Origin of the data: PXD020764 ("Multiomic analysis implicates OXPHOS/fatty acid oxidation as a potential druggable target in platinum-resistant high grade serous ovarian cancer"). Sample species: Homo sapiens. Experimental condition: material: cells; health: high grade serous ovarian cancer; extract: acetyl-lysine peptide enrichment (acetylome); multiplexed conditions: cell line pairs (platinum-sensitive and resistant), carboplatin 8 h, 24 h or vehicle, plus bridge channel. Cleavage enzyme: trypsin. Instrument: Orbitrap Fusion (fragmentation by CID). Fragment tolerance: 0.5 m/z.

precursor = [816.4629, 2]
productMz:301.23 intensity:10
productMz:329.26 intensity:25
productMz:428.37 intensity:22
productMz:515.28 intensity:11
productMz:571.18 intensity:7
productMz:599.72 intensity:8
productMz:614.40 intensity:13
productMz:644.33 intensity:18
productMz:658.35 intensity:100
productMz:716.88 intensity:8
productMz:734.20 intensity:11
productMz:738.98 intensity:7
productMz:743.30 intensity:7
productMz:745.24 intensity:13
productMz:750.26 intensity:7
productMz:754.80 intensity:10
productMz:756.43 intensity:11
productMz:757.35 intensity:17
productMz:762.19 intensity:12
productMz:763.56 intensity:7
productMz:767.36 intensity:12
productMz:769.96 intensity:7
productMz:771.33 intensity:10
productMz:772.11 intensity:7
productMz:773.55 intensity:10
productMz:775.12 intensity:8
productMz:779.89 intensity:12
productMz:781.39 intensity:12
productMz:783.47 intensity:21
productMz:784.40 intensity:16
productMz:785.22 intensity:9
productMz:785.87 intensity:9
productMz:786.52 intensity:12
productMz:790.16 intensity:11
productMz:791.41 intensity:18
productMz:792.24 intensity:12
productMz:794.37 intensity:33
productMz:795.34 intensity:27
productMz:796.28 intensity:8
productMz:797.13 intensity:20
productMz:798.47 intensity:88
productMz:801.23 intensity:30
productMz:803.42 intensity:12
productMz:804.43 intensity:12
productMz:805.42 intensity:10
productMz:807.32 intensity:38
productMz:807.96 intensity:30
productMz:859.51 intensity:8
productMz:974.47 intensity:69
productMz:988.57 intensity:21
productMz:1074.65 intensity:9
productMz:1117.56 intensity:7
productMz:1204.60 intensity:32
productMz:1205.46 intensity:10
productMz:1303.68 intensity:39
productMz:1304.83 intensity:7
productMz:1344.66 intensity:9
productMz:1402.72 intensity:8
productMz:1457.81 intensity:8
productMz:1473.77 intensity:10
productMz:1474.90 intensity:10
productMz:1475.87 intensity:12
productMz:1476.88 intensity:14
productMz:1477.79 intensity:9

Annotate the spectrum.
301.23 → a1+
329.26 → b1+
428.37 → b2+
515.28 → b3+
644.33 → b4+
658.35 → y5+
756.43 → y6-NH3+
773.55 → y6+
807.32 → parent-H2O++
859.51 → b6+
974.47 → b7+
988.57 → y8+
1117.56 → y9+
1204.60 → y10+
1205.46 → y10+ isotope
1303.68 → y11+
1304.83 → y11+ isotope
1344.66 → b10+
1457.81 → b11+

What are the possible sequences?
(tmt)-VVSETNDTK(ac)VLR
Conf.: confident